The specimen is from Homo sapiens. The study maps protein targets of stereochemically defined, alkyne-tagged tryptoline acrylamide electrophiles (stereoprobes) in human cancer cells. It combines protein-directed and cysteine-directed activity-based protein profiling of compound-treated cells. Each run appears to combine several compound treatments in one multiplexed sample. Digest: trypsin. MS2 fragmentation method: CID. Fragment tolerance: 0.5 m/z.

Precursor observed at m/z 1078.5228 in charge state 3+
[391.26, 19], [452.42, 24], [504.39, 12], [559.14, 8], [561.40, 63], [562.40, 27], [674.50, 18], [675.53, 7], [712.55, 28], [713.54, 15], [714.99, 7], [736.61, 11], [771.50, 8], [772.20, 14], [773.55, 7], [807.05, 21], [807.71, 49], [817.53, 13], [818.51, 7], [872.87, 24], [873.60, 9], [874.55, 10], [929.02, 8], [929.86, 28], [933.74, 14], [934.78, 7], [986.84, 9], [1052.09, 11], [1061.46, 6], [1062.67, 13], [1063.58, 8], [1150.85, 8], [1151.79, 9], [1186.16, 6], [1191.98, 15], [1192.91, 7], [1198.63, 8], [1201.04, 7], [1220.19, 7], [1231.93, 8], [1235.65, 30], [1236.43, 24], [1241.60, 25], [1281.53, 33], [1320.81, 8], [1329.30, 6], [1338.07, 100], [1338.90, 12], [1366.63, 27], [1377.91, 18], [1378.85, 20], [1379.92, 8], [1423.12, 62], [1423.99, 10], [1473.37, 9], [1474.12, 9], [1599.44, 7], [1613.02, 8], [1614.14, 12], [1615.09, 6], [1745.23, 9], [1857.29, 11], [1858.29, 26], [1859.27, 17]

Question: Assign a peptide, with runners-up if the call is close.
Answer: (+304.21)-FPYPC(+57.02)TQTELAMIGEEEC(+57.02)VLGLTDR
Chance of being right: 99%

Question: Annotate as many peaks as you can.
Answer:
mz,ion
391.26,y3
504.39,y4
561.40,y5
674.50,y6
773.55,y7
933.74,y8
1062.67,y9
1320.81,y11
452.42,b1
712.55,b3
1198.63,b7
714.99,b9(2+)
771.50,b10(2+)
1613.02,b11
807.05,b11(2+)
872.87,b12(2+)
929.02,b13(2+)
562.40,y5 M+1
675.53,y6 M+1
713.54,b3 M+1
934.78,y8 M+1
1063.58,y9 M+1

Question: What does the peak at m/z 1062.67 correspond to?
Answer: That peak, m/z 1062.67, is y9: the last 9 residues (ECVLGLTDR), charge 1+.